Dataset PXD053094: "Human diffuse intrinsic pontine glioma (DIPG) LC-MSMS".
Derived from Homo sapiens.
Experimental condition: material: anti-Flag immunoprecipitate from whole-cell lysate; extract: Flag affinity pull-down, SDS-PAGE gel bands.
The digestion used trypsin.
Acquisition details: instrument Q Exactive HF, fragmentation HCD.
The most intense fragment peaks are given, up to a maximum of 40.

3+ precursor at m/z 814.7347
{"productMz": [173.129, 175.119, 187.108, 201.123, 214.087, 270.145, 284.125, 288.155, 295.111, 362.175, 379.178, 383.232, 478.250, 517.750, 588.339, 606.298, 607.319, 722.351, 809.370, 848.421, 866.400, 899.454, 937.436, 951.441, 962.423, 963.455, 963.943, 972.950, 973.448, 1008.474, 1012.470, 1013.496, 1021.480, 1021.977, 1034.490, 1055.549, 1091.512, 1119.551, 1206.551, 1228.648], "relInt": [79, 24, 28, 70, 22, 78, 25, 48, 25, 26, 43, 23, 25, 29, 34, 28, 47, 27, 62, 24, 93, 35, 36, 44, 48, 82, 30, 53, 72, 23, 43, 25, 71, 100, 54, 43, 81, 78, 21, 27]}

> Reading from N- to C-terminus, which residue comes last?
That is arginine (R).

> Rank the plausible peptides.
TVSLPPPDLGTGTDGPAGSDTSPFR (prob. 0.99)

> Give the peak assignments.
{"y(1)+": 175.119, "y(5)+": 607.319, "y(6)+": 722.351, "y(7)+": 809.370, "y(8)+": 866.400, "y(9)+": 937.436, "y(10)+": 1034.490, "y(10)++": 517.750, "y(11)+": 1091.512, "y(12)+": 1206.551, "y(20)++": 972.950, "y(21)++": 1021.480, "b(2)+": 201.123, "b(3)+": 288.155, "y(20)-H2O++": 963.943, "y(21)-H2O++": 1012.470, "b(3)-H2O+": 270.145, "b(4)-H2O+": 383.232, "a(2)+": 173.129, "int VS": 187.108, "y(20)++ 13C": 973.448, "y(21)++ 13C": 1021.977}

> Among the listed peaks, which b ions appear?
b2 and b3.

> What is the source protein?
tRNA (adenine(58)-N(1))-methyltransferase catalytic subunit TRMT61A (TRMT61A, Q96FX7), residues 242 to 266.

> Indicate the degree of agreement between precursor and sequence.
The expected m/z is 814.7310, making the error +4.6 ppm.